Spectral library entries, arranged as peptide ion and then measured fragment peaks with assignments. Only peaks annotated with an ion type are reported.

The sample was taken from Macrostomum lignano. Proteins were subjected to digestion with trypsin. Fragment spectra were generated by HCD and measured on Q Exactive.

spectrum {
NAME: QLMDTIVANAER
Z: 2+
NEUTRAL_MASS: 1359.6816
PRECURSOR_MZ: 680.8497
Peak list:
(101.07, 29) [a1] (104.05, 58) [immonium M] (112.09, 6) [immonium R-NH3] (158.09, 17) [y1-NH3] (171.11, 13) [internal-VA]
(175.12, 74) [y1] (197.13, 65) [internal-TI-H2O] (214.16, 85) [a2] (215.14, 16) [internal-TI] (217.08, 18) [internal-DT]
(224.14, 53) [b2-H2O] (225.12, 11) [b2-NH3] (242.15, 38) [b2] (247.07, 16) [internal-MD] (330.11, 18) [internal-MDT-H2O]
(348.12, 12) [internal-MDT] (355.18, 9) [b3-H2O] (356.16, 20) [b3-NH3] (373.19, 14) [b3] (470.21, 17) [b4-H2O]
(489.24, 21) [y4] (560.28, 61) [y5] (572.24, 27) [b5-NH3] (659.35, 100) [y6] (671.84, 24) [prec-H2O++]
(772.43, 43) [y7] (873.48, 58) [y8] (988.51, 51) [y9] (1119.55, 93) [y10]
}
Est. probability: 99%

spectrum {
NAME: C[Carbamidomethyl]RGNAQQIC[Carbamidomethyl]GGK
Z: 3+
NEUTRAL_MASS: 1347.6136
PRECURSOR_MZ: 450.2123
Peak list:
(101.07, 42) [immonium Q] (129.10, 100) [y1-H2O] (130.09, 10) [y1-NH3] (131.08, 5) [y3++] (133.04, 22) [a1]
(147.11, 21) [y1] (186.12, 10) [y2-H2O] (204.13, 12) [y2] (261.16, 31) [y3] (271.61, 8) [b5-NH3++]
(275.08, 5) [internal-C[Carbamidomethyl]GG] (280.12, 23) [b5++] (404.16, 9) [y4-NH3] (421.19, 44) [y4] (488.20, 43) [b4]
(531.25, 16) [a5] (534.27, 21) [y5] (559.24, 20) [b5] (645.30, 16) [y6-NH3] (662.33, 9) [y6]
(687.30, 10) [b6]
}
Est. probability: 99%

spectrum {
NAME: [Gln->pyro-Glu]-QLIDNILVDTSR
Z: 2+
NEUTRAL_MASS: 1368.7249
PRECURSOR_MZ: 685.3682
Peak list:
(175.12, 26) [y1] (200.14, 13) [internal-NI-CO] (228.13, 11) [internal-NI] (229.12, 14) [internal-ID] (230.08, 16) [internal-DN]
(262.15, 6) [y2] (310.21, 19) [a3] (338.21, 27) [b3] (343.16, 31) [internal-IDN] (363.20, 46) [y3]
(453.23, 13) [b4] (478.23, 49) [y4] (567.27, 14) [b5] (577.29, 48) [y5] (680.36, 28) [b6]
(690.38, 100) [y6] (803.46, 11) [y7] (917.50, 16) [y8] (1032.52, 16) [y9]
}
Est. probability: 99%